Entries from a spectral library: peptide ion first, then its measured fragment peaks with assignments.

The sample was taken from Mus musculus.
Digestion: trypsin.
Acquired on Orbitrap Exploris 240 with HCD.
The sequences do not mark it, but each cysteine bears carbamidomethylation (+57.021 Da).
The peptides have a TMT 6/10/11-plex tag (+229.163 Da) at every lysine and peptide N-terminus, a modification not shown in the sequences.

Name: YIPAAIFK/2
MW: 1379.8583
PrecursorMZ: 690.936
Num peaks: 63
110.071 4
120.081 2 immonium F
136.075 1 immonium Y
141.102 2 internal PA-CO
156.123 1
157.133 1
169.097 4 internal PA
173.149 4
175.156 2
176.159 2
183.149 1 internal IP-CO
186.153 2
188.160 2
211.144 1 internal IP
229.166 2
230.170 60 whole tag
240.134 10 internal PAA
325.223 5
353.218 8 internal IPAA
364.235 1
365.238 28 a1+
368.229 1
369.226 2
376.275 24 y1+
387.202 1
392.230 2
392.249 3
393.233 100 b1+
438.281 1 y6++
472.292 2
478.322 21 a2+
485.328 1
500.286 2 internal PAAIF
505.314 2
506.317 54 b2+
523.343 33 y2+
542.320 1
603.369 1 b3+
620.321 1
632.396 2
636.427 15 y3+
642.874 1
646.407 2
674.407 8 b4+
707.464 13 y4+
717.451 3 a5+
718.427 2
720.438 3
721.435 4
745.444 12 b5+
778.502 8 y5+
857.540 2
858.528 7 b6+
874.552 2
875.554 93 y6+
988.638 12 y7+
1005.596 3 b7+
1023.612 1
1151.701 3
1222.738 5
1223.738 6
1224.739 6
1225.749 13
Certainty: 0.99

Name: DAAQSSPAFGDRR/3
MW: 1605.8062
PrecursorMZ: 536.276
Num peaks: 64
110.071 6
112.087 14 immonium R-NH3
120.081 11 immonium F
141.102 9 internal PA-CO
149.045 6
166.113 100 y2++
169.097 12 internal PA
175.119 55 y1+
181.060 5
230.169 13 whole tag
281.051 8
299.062 8
308.168 8
313.210 6 y2-H2O+
314.193 15 y2-NH3+
325.672 6 y5++
331.220 23 y2+
342.679 22
345.197 16 b1+
388.239 6 a2+
401.203 13 y7-NH3++
409.717 32 y7++
415.035 5
416.234 40 b2+
453.234 7 y8++
459.276 10 a3+
462.267 6
485.257 5 y4-H2O+
486.241 7 y4-NH3+
487.271 84 b3+
488.214 8 internal PAFGD
503.266 5 y4+
504.298 23
530.606 8 prec-NH3+++
587.334 10 a4+
596.296 5 y11++
609.309 5
615.330 55 b4+
631.815 17 y12++
633.309 21 y5-NH3+
644.315 10 internal PAFGDR
650.336 8 y5+
661.342 5
662.323 11
674.367 8 a5+
684.351 23 b5-H2O+
702.361 32 b5+
704.346 17 y6-NH3+
716.842 5
721.371 5 y6+
725.346 14
725.854 23
758.395 11
761.399 12 a6+
771.384 17 b6-H2O+
789.393 27 b6+
800.417 12 y7-H2O+
801.400 30 y7-NH3+
818.428 11 y7+
888.434 6 y8-NH3+
914.456 6
957.486 6 b8+
975.463 8 y9-NH3+
1276.598 10 b11+
Certainty: 0.99

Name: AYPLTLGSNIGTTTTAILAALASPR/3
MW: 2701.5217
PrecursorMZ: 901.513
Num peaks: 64
110.071 23
120.081 20
136.076 11 immonium Y
175.119 20 y1+
185.092 24 internal SP
200.139 8
202.082 8 internal SN
215.139 9 internal LT
230.170 22 whole tag
242.114 9
254.150 8
255.145 22 y2-NH3+
272.172 18 y2+
281.165 9
285.135 9
301.207 19 b1+
342.178 11 y3-NH3+
354.177 9
359.204 33 y3+
372.188 12 internal LGSN
379.226 20
388.230 19
421.770 10
430.240 18 y4+
435.768 24
464.270 68 b2+
473.284 21
508.296 8
543.324 28 y5+
561.322 9 b3+
564.815 19
614.361 35 y6+
630.363 28
646.413 9 a4+
650.361 8
674.406 59 b4+
685.399 59 y7+
742.405 12
747.460 9 a5+
751.416 18
757.444 38 b5-H2O+
775.454 100 b5+
798.482 50 y8+
834.454 10
870.528 14 b6-H2O+
888.539 45 b6+
911.567 43 y9+
945.559 29 b7+
982.603 42 y10+
1014.581 11 b8-H2O+
1032.593 21 b8+
1083.652 45 y11+
1146.636 44 b9+
1184.701 32 y12+
1259.720 21 b10+
1260.722 21 b10+ M+1
1285.749 21 y13+
1286.748 23 y13+ M+1
1316.740 11 b11+
1386.794 12 y14+
1387.800 15 y14+ M+1
1425.811 10 y15-H2O+
1443.817 52 y15+
1444.820 63 y15+ M+1
Certainty: 0.99

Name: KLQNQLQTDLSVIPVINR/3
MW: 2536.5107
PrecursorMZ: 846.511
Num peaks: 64
110.071 20
120.081 10
133.043 10
136.076 16
159.092 10
175.119 29 y1+
197.128 11 internal PV
230.170 40 whole tag
347.204 12
376.276 18
414.789 14 b3++
419.215 10
428.221 12
433.296 16
471.810 27 b4++
480.323 16
495.288 11
504.335 12
519.273 20
521.842 60
535.840 100 b5++
578.384 19
581.341 15 y5-NH3+
587.428 11 b1+
592.382 48 b6++
598.367 77 y5+
600.895 14
605.383 13
608.372 15
642.414 12
656.411 49 b7++
676.419 10
695.402 9
706.935 12 b8++
711.451 28 y6+
738.341 14
755.936 18 b9-NH3++
764.448 69 b9++
810.519 21 y7+
820.990 14 b10++
825.434 9
835.498 9
840.839 17 prec-NH3+++
851.426 15
855.435 10
855.502 20 b11-H2O++
864.506 18 b11++
897.551 47 y8+
905.035 11 b12-H2O++
940.459 11
942.614 13 b4+
964.509 10
1004.484 12
1010.635 43 y9+
1070.673 14 b5+
1079.536 9
1125.663 26 y10+
1190.702 12
1194.564 11
1226.711 42 y11+
1337.748 13 y12-NH3+
1354.768 30 y12+
1412.637 11
1467.853 11 y13+
Certainty: 0.99

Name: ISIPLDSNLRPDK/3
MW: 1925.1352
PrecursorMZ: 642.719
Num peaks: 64
110.071 7
120.081 8
136.076 5
159.091 4
173.149 2
175.119 2
176.159 2
230.170 23 whole tag
248.181 2
315.259 3 a1+
326.170 2
342.129 2
343.254 4 b1+
359.213 3
376.275 21 y1+
430.250 8
430.286 4 b2+
444.265 2
447.313 2
471.837 7
472.338 100
489.360 8
498.986 2
501.323 3
505.318 2
507.317 3
515.375 2 a3+
529.318 23
529.811 10 y7++
529.852 9
543.370 6 b3+
547.832 2
588.355 7 y3+
588.427 2
594.373 3
606.365 2
614.407 2
621.360 1
692.391 8 y10++
714.508 2
735.401 3
747.474 2
747.977 3
775.940 3 b12++
785.543 5
786.543 6
788.553 7
789.552 8
792.450 4 y12++
796.438 2
821.424 4
868.534 4 b6+
884.512 3
885.011 8
909.524 2
943.670 3
950.466 3
1079.508 4
1126.674 4
1127.670 7
1129.681 7
1130.676 9
1226.651 2
1383.778 4 y10+
Certainty: 0.99

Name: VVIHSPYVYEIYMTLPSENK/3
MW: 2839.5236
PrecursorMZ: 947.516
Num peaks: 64
110.071 6 immonium H
136.075 11 immonium Y
185.092 3 internal SP
230.170 22 whole tag
233.128 6 internal PY-CO
261.123 7 internal PY
293.113 4 internal YE
329.238 4 b1+
332.196 2
339.728 5 b4++
348.155 2 internal SPY
360.191 7 internal PYV
374.239 5 b5-H2O++
376.275 9 y1+
378.148 4
383.244 14 b5++
402.226 5 y5++
406.196 3 internal YEI
416.765 6
422.765 3 b6-H2O++
428.306 9 b2+
431.770 8 b6++
458.280 2
490.320 12 y2+
499.304 15
504.296 4 b7-H2O++
513.302 34 b7++
539.833 5
541.390 16 b3+
548.839 18
553.831 5 b8-H2O++
562.836 36 b8++
619.360 7 y3+
630.370 7
644.367 18 b9++
644.869 18 b9++ M+1
650.454 4 a4+
652.297 4 internal PYVYE
678.449 19 b4+
694.891 7
695.393 8
699.883 4 b10-H2O++
700.384 5 b10-H2O++ M+1
706.392 11 y4+
708.888 61 b10++
709.390 69 b10++ M+1
737.486 3 a5+
751.433 3
751.934 4
765.429 11 b11++
765.481 29 b5+
765.932 16 b11++ M+1
785.434 4 y5-H2O+
786.422 3 y5-NH3+
803.444 100 y5+
847.463 3
916.528 11 y6+
1017.576 11 y7+
1025.597 4 b7+
1124.665 6 b8+
1148.617 7 y8+
1311.680 5 y9+
1416.771 4 b10+
1417.773 5 b10+ M+1
Certainty: 0.99